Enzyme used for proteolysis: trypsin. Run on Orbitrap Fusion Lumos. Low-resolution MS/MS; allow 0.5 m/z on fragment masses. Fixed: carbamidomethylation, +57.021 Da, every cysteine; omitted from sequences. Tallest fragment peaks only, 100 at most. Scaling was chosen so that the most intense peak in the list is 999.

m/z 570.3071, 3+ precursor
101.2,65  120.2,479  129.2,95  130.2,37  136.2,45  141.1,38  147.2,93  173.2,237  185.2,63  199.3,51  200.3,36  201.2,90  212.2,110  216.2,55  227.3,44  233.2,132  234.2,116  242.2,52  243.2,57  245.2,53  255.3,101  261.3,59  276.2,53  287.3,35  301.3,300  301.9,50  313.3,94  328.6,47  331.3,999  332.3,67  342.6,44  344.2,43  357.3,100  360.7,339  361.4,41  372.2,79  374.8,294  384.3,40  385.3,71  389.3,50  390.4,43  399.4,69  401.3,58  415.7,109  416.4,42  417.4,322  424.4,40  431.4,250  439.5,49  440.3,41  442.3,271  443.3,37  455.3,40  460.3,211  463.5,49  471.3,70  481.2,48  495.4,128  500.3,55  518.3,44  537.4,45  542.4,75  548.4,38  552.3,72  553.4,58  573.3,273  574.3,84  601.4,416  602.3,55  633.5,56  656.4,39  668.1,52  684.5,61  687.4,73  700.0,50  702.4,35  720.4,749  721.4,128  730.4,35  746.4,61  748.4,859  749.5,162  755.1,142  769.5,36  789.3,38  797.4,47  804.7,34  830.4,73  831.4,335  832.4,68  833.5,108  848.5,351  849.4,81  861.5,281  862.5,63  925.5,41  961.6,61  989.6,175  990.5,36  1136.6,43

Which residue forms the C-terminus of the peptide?
K, lysine.

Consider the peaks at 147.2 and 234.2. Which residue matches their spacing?
The gap comes to 87.0. The residue that fits is serine (S), residue mass 87.0.

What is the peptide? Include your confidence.
TVRPM[+15.9949]FLQFIEPSK (0.99)

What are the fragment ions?
Imm-F 120.2
y_1-H2O+ 129.2
y_1+ 147.2
a_2+ 173.2
b_2+ 201.2
y_2-H2O+ 216.2
y_2+ 234.2
b_5++ 301.3
y_3-H2O+ 313.3
y_3+ 331.3
b_3+ 357.3
y_6++ 360.7
b_6++ 374.8
y_7-H2O++ 415.7
b_7++ 431.4
y_4-H2O+ 442.3
y_4+ 460.3
b_8++ 495.4
y_5+ 573.3
y_5+ isotope 574.3
b_5+ 601.4
b_5+ isotope 602.3
y_6-H2O+ 702.4
y_6+ 720.4
y_6+ isotope 721.4
b_6-H2O+ 730.4
b_6+ 748.4
b_6+ isotope 749.5
y_12++ 755.1
y_13++ 804.7
y_7+ 848.5
y_7+ isotope 849.4
b_7+ 861.5
b_7+ isotope 862.5
y_8+ 961.6
b_8+ 989.6
b_8+ isotope 990.5
b_9+ 1136.6

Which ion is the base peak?
m/z 331.3 represents y_3+, namely the last 3 residues (PSK), charge 1+.

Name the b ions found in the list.
b2, b3, b5, b6, b7, b8 and b9.